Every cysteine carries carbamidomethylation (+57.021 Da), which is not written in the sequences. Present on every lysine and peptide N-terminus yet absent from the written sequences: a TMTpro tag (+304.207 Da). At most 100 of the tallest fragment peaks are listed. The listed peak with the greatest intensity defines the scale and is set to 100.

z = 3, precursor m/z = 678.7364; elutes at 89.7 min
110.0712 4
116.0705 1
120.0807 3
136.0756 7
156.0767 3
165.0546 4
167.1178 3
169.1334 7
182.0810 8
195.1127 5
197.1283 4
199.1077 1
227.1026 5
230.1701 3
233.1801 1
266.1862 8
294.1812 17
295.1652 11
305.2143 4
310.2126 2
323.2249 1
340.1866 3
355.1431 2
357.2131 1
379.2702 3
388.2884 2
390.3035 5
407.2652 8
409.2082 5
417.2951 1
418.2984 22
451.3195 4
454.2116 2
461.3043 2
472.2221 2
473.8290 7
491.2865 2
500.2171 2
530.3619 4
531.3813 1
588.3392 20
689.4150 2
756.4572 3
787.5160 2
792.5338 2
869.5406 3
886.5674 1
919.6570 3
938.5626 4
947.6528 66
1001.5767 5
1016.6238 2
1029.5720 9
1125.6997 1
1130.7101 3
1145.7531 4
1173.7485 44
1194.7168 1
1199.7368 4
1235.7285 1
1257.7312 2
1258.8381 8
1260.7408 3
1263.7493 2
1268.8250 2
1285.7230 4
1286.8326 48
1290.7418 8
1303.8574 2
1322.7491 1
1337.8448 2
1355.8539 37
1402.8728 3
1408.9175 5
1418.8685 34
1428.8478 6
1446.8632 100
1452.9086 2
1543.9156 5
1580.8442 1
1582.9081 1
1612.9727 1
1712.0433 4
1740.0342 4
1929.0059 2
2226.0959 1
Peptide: LPKPELCPPVLY
Posterior probability: 99%
Calculated monoisotopic mass: 2033.1881 Da
Matched intensity: 75%
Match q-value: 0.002
Taxon: Rattus norvegicus
Precursor neutral mass: 2033.187 Da
Order not fixed by the main ion series: P2-K3, P4-E5, P9-V10
Ion assignments: 1446.8632 is b7, 947.6528 is b3, 1286.8326 is b6, 1173.7485 is b5, 1418.8685 is a7, 418.2984 is b1, 588.3392 is y5, 294.1812 is int PPV, 295.1652 is y2, 1029.5720 is int PKPELC, 407.2652 is int PPVL, 1258.8381 is a6, 182.0810 is y1, 169.1334 is int PV-CO, 136.0756 is imm(Y), 1428.8478 is b7-H2O, 1543.9156 is b8, 227.1026 is int PE, 195.1127 is int PP, 390.3035 is a1, 1740.0342 is b10, 305.2143 is cleaved tag, 530.3619 is int PK, 197.1283 is int PV, 1145.7531 is a5, 1712.0433 is a10, 869.5406 is int PKPEL, 756.4572 is int PKPE, 919.6570 is a3, 167.1178 is int PP-CO, 340.1866 is int PEL, 491.2865 is y4, 1268.8250 is b6-H2O, 500.2171 is int PELC, 355.1431 is int CPP, 310.2126 is int PVL, 454.2116 is int CPPV, 199.1077 is int PE-CO

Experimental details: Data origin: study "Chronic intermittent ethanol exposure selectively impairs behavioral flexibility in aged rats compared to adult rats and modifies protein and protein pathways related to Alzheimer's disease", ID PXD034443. Species: Rattus norvegicus. Experimental condition: material: hippocampus; time: young adult (8 weeks old at start); tmt mix: ethanol gavage and water gavage rats; fraction: 15. The peptides result from digestion with trypsin. The instrument in this experiment was Q Exactive HF.